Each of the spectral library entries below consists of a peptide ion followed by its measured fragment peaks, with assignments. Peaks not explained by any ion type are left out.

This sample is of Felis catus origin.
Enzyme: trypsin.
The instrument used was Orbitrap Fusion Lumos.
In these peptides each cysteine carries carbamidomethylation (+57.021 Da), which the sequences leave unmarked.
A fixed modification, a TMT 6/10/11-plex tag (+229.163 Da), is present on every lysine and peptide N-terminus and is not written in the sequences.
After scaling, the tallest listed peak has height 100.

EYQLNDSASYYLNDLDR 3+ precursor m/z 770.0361
<pre>
136.075: 58 (imm(Y))
159.076: 4 (int(SA))
175.118: 29 (y(1))
223.107: 11 (int(SY-CO))
228.133: 7 (int(LN))
230.077: 10 (int(ND))
230.169: 17 (intact tag)
251.102: 5 (int(SY))
273.118: 5 (y(2)-NH3)
290.145: 7 (y(2))
343.161: 10 (int(LND))
359.212: 18 (b(1))
386.202: 4 (y(3)-NH3)
403.229: 26 (y(3))
414.165: 4 (int(SYY))
494.279: 5 (a(2))
518.256: 8 (y(4))
522.275: 29 (b(2))
615.272: 11 (y(5)-NH3)
622.338: 13 (a(3))
632.298: 28 (y(5))
650.333: 100 (b(3))
735.421: 8 (a(4))
745.382: 46 (y(6))
763.417: 51 (b(4))
877.458: 18 (b(5))
908.444: 58 (y(7))
992.486: 23 (b(6))
1061.505: 9 (b(7)-H2O)
1071.507: 29 (y(8))
1079.516: 12 (b(7))
1150.557: 7 (b(8))
1158.539: 39 (y(9))
1219.575: 24 (b(9)-H2O)
1229.572: 13 (y(10))
1237.583: 9 (b(9))
1316.609: 8 (y(11))
</pre>
Probability: 99%